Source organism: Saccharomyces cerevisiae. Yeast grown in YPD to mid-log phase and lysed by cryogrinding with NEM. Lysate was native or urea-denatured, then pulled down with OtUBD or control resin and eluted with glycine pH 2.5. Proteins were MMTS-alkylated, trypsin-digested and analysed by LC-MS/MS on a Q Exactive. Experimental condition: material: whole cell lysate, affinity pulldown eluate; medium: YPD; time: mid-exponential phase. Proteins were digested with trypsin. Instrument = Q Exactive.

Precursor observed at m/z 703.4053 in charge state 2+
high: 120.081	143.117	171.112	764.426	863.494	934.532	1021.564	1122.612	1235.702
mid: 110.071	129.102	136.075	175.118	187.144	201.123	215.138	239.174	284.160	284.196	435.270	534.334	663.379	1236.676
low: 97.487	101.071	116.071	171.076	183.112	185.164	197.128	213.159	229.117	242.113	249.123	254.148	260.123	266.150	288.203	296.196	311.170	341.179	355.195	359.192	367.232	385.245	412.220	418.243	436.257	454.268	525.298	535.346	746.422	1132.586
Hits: {"AVLTSAVTEVFLR": 0.99}
Mods: none | Elemental formula: C64H108N16O19 | Monoisotopic mass: 1404.7977 Da | Bond coverage: 11 of 12 | Protein's organism: Saccharomyces cerevisiae
Fragment ions: 175.118 (y1); 288.203 (y2); 435.270 (y3); 534.334 (y4); 663.379 (y5); 764.426 (y6); 863.494 (y7); 934.532 (y8); 1021.564 (y9); 1122.612 (y10); 1235.702 (y11); 171.112 (b2); 284.196 (b3); 385.245 (b4); 418.243 (y3-17); 746.422 (y6-18); 367.232 (b4-18); 454.268 (b5-18); 525.298 (b6-18); 143.117 (a2); 183.112 (internal VT-18); 185.164 (internal VL-28); 187.144 (internal LT-28); 197.128 (internal LT-18); 201.123 (internal VT); 213.159 (internal VL); 215.138 (internal LT); 229.117 (internal EV); 242.113 (internal TSA-18); 260.123 (internal TSA); 359.192 (internal TSAV); 120.081 (Imm-F)